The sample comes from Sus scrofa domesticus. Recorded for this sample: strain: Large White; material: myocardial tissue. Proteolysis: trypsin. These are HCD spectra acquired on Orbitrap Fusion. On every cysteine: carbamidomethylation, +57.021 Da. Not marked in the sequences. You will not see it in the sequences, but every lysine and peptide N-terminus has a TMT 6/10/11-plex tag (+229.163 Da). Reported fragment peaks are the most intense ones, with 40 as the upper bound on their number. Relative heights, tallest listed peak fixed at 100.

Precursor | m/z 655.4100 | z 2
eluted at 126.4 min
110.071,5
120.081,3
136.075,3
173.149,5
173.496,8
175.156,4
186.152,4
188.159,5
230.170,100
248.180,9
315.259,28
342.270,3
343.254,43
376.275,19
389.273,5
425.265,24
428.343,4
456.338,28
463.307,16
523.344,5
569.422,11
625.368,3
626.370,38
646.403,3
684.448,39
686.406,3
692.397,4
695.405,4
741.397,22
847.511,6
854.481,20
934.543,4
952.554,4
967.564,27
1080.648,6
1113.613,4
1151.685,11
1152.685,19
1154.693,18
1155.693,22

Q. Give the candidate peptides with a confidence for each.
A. ILLDYSK
Estimated probability: 0.99

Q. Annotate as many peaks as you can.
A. immonium Y (136.075), whole tag (230.170), a(1) (315.259), b(1) (343.254), y(1) (376.275), a(2) (428.343), b(2) (456.338), y(2) (463.307), b(3) (569.422), y(3) (626.370), precursor-H2O^2 (646.403), b(4) (684.448), y(4) (741.397), b(5) (847.511), y(5) (854.481), b(6) (934.543), y(6) (967.564)